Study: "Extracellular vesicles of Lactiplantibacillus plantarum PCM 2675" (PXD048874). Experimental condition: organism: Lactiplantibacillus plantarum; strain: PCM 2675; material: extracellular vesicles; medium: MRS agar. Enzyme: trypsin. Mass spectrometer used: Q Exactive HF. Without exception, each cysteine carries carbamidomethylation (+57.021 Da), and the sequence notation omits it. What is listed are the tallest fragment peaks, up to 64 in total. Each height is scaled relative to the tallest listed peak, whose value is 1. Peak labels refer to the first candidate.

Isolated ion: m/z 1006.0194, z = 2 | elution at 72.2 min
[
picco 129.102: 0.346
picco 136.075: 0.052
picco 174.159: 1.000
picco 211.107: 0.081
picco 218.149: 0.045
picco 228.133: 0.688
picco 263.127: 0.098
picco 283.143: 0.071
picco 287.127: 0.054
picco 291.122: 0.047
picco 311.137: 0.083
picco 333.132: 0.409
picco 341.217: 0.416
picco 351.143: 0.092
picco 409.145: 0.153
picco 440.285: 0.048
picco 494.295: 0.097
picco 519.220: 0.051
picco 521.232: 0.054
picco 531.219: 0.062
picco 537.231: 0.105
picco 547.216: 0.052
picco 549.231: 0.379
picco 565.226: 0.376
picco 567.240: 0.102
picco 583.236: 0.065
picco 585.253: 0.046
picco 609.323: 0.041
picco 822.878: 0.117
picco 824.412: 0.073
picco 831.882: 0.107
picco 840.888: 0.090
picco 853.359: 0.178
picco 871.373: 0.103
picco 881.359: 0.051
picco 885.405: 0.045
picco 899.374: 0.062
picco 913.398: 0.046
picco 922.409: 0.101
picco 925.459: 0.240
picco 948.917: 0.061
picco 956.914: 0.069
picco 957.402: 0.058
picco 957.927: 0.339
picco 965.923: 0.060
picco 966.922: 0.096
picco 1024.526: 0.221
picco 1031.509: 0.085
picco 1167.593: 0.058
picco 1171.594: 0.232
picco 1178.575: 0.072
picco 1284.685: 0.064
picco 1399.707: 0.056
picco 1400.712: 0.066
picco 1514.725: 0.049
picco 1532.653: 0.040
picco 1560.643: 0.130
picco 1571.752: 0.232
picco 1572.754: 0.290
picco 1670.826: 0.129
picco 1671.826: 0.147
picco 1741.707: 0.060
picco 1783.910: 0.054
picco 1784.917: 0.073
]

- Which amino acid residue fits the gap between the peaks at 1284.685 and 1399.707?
  Here the gap is 115.022, a match for aspartate (D) with its residue mass of 115.027.

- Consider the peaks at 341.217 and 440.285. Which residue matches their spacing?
  Subtraction gives 99.068, which matches the residue mass of valine (V) (99.068).

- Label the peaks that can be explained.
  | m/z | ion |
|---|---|
| 218.15 | y2+ |
| 494.30 | y4+ |
| 609.32 | y5+ |
| 824.41 | y7+ |
| 925.46 | y8+ |
| 1024.53 | y9+ |
| 1171.59 | y10+ |
| 1284.69 | y11+ |
| 1399.71 | y12+ |
| 1514.73 | y13+ |
| 1571.75 | y14+ |
| 1670.83 | y15+ |
| 1783.91 | y16+ |
| 228.13 | b2+ |
| 341.22 | b3+ |
| 440.29 | b4+ |
| 129.10 | y1-H2O+ |
| 211.11 | b2-NH3+ |
| 136.08 | Imm-Y |
| 1400.71 | y12+ M+1 |
| 1572.75 | y14+ M+1 |
| 1671.83 | y15+ M+1 |
| 1784.92 | y16+ M+1 |

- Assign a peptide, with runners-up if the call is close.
  VQIVGDDLFVTNTDYLAK
ID confidence: high

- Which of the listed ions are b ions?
  b2, b3 and b4.

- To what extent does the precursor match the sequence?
  The deviation from the calculated m/z of 1006.0228 is -3.3 ppm.